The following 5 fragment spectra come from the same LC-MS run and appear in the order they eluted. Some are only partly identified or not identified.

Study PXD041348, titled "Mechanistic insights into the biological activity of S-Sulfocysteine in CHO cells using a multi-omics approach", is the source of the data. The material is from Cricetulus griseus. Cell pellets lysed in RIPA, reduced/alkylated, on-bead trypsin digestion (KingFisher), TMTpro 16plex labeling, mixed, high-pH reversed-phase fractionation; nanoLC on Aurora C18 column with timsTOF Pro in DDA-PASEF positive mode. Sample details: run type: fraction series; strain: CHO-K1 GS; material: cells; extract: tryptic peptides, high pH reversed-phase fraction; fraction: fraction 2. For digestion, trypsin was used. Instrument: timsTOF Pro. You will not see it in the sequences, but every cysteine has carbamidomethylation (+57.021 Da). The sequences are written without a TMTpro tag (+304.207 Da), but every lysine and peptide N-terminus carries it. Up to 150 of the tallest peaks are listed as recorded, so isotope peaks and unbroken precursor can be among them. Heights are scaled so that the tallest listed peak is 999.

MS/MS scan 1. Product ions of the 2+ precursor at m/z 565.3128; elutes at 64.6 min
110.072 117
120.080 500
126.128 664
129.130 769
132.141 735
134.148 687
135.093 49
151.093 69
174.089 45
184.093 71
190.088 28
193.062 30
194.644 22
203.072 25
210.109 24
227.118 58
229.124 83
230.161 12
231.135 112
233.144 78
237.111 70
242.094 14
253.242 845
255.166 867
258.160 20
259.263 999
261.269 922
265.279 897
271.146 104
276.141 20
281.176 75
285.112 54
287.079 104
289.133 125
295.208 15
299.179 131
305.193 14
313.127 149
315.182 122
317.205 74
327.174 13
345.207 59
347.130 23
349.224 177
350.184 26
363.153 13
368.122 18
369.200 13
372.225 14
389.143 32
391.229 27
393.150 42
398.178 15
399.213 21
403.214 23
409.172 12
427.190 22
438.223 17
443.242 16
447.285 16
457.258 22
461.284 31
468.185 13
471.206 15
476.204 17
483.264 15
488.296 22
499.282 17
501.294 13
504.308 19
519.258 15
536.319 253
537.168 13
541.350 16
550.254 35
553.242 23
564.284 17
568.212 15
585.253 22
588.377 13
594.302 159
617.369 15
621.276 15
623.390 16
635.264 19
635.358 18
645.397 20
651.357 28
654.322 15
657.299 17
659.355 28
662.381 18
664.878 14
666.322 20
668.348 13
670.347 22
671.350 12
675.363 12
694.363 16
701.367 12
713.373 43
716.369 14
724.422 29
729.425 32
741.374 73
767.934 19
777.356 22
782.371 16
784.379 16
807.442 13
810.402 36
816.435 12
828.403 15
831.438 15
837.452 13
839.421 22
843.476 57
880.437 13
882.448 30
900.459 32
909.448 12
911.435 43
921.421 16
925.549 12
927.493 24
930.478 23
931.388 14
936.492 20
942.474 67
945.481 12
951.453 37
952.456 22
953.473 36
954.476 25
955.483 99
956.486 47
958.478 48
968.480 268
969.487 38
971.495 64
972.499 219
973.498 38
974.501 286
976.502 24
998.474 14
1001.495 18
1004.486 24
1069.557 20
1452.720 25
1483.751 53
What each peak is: 536.319 = y4; 651.357 = y5 +D; 594.302 = b3 +SSD; 741.374 = b4 +F; 258.160 = y2-18; 372.225 = y3-17; 120.080 = immonium F; 126.128 = reporter; 129.130 = reporter; 132.141 = reporter; 134.148 = reporter
Candidate: SSDFITR (80%); alternatively none of these (20%)

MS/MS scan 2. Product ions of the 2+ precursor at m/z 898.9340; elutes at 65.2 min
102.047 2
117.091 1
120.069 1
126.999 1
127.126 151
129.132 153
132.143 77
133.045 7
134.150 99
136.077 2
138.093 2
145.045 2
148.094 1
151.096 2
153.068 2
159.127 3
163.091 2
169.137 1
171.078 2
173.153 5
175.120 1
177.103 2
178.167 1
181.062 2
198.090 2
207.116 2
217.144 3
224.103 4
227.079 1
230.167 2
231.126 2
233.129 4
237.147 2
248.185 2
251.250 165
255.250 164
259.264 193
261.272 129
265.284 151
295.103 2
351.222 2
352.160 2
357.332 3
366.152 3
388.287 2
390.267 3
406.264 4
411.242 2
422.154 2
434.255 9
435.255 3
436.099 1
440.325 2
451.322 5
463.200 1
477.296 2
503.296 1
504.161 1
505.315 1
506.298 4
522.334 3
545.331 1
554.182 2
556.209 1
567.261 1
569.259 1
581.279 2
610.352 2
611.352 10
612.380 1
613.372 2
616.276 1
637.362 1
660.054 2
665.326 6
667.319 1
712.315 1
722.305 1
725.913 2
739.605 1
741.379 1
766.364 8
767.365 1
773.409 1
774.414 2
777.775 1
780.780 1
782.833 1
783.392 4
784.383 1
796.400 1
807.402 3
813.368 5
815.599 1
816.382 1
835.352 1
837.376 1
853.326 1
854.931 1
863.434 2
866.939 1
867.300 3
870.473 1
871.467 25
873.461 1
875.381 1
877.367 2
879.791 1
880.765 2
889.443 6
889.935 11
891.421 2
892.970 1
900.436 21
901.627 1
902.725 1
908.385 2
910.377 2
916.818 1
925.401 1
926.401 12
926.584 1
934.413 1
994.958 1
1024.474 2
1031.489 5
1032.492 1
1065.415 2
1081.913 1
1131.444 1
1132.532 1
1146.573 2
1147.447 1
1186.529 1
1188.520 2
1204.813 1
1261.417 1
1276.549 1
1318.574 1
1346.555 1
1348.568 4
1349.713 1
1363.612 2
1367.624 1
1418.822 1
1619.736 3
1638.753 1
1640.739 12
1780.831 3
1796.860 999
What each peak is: 451.322 = y1 +K; 611.352 = y2 +C; 774.414 = y3 +Y; 871.467 = y4 +P; 1031.489 = y5 +C; 1132.532 = y6 +T; 1363.612 = y8 +AC; 434.255 = b1 +E; 665.326 = b3 +AC; 766.364 = b4 +T; 926.401 = b5 +C; 1186.529 = b7 +PY; 1346.555 = b8 +C; 908.385 = b5-18; 406.264 = a1; 477.296 = a2; 889.935 = precursor-18^2; 1796.860 = precursor; 136.077 = immonium Y; 127.126 = reporter; 129.132 = reporter; 132.143 = reporter; 134.150 = reporter; 435.255 = b1 13C; 767.365 = b4 13C; 1032.492 = y5 13C
Candidate: EACTCPYCK (90%)

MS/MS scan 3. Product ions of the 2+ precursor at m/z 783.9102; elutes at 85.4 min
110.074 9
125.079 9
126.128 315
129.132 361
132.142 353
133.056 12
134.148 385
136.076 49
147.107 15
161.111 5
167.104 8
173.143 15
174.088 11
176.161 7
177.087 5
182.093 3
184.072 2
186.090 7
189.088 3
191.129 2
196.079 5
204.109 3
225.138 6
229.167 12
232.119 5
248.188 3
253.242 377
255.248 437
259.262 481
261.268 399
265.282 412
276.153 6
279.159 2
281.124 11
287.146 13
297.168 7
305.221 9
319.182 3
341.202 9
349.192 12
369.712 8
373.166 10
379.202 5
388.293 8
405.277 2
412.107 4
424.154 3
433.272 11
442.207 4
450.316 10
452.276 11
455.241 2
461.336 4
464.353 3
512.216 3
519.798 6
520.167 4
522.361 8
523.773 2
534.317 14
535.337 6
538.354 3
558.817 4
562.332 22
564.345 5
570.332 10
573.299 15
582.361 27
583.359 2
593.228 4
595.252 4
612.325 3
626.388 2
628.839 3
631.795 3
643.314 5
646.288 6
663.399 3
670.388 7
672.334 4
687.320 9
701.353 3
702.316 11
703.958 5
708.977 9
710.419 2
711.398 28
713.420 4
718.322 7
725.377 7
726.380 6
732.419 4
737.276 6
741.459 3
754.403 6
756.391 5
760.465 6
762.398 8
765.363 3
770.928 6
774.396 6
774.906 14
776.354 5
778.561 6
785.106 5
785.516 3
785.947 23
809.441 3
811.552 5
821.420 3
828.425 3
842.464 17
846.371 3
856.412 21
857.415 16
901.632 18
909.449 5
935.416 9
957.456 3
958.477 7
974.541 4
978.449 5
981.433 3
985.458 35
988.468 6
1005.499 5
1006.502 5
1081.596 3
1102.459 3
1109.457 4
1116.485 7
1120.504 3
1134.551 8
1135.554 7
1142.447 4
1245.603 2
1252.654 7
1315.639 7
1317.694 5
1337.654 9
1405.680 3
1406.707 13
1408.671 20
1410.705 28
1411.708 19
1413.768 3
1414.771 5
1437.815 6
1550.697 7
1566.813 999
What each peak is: 582.361 = y2 +MK; 711.398 = y3 +E; 1005.499 = y5 +YM; 1134.551 = y6 +E; 433.272 = b1 +Q; 725.377 = b3 +EY; 856.412 = b4 +M; 985.458 = b5 +E; 1116.485 = b6 +M; 564.345 = y2-18; 988.468 = y5-17; 405.277 = a1; 534.317 = a2; 828.425 = a4; 774.906 = precursor-18^2; 1566.813 = precursor; 136.076 = immonium Y; 126.128 = reporter; 129.132 = reporter; 132.142 = reporter; 134.148 = reporter; 583.359 = y2 13C; 726.380 = b3 13C; 857.415 = b4 13C; 1006.502 = y5 13C; 1135.554 = y6 13C
Candidate: QEYMEMK (90%)

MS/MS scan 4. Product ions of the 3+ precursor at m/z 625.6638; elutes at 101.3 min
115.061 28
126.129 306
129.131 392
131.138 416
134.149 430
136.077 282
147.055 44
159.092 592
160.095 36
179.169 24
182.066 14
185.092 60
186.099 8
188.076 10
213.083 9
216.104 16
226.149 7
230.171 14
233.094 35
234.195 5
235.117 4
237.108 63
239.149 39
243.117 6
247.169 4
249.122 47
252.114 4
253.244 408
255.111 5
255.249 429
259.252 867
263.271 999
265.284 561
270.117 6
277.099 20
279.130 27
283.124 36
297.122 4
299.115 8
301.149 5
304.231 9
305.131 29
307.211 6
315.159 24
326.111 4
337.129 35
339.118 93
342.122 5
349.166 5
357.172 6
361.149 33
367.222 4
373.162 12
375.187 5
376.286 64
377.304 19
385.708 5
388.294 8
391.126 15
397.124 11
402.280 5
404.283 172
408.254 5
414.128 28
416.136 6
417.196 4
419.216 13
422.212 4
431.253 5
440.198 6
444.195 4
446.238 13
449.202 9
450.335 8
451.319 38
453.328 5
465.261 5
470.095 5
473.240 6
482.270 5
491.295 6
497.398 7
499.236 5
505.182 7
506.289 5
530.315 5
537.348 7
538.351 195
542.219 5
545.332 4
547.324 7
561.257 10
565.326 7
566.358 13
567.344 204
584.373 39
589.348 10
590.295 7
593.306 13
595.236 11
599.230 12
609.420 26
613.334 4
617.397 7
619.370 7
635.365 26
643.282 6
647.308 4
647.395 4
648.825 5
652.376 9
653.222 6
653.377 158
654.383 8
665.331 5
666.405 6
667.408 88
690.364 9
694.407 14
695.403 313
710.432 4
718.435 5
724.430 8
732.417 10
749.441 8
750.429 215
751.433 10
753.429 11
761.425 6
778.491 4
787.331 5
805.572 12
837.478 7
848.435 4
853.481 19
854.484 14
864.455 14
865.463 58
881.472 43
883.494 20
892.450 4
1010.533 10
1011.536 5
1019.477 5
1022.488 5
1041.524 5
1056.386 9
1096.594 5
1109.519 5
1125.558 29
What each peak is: 451.319 = y1 +K; 538.351 = y2 +S; 653.377 = y3 +D; 750.429 = y4 +P; 865.463 = y5 +D; 404.283 = b1 +V; 567.344 = b2 +Y; 695.403 = b3 +Q; 1010.533 = b5 +WE; 1125.558 = b6 +D; 635.365 = y3-18; 732.417 = y4-18; 848.435 = y5-17; 864.455 = b4-17; 376.286 = a1; 667.408 = a3; 136.077 = immonium Y; 159.092 = immonium W; 126.129 = reporter; 129.131 = reporter; 131.138 = reporter; 134.149 = reporter; 160.095 = immonium W 13C; 654.383 = y3 13C; 751.433 = y4 13C; 1011.536 = b5 13C
Candidate: VYQWEDPDSK (99%)

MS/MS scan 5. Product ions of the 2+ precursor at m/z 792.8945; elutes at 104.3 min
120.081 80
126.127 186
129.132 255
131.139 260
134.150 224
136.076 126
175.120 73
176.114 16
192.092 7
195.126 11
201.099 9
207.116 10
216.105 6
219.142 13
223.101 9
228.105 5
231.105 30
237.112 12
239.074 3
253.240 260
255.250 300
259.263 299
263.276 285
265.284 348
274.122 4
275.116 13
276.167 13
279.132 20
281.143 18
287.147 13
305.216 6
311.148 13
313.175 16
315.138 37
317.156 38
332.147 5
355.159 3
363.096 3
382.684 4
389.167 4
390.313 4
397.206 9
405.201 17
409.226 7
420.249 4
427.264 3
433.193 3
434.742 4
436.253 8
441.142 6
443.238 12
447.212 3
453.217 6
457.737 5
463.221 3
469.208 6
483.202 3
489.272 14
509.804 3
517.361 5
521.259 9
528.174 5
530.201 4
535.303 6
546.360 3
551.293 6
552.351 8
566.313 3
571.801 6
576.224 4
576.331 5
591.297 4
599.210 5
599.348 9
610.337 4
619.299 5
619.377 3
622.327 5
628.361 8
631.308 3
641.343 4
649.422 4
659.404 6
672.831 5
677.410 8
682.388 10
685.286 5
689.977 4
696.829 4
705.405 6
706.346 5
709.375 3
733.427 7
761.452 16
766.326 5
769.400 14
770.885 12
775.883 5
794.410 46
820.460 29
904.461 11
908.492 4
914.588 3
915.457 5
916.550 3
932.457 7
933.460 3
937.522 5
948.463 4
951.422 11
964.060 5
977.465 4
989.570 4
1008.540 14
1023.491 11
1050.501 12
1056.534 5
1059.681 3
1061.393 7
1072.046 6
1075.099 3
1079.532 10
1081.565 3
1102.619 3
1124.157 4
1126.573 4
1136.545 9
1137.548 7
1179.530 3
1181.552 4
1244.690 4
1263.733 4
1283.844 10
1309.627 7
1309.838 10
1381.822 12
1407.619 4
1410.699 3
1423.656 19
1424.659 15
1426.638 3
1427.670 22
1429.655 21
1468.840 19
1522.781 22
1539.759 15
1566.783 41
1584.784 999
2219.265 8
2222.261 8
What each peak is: 175.120 = y1 +R; 276.167 = y2 +T; 1050.501 = y8; 1179.530 = y9 +E; 535.303 = b2 +TE; 769.400 = b4 +FS; 932.457 = b5 +Y; 1079.532 = b6 +F; 1309.627 = b8 +TE; 1410.699 = b9 +T; 1584.784 = precursor; 120.081 = immonium F; 136.076 = immonium Y; 305.216 = whole tag; 126.127 = reporter; 129.132 = reporter; 131.139 = reporter; 134.150 = reporter; 933.460 = b5 13C
Candidate: TEFSYFTETR (90%)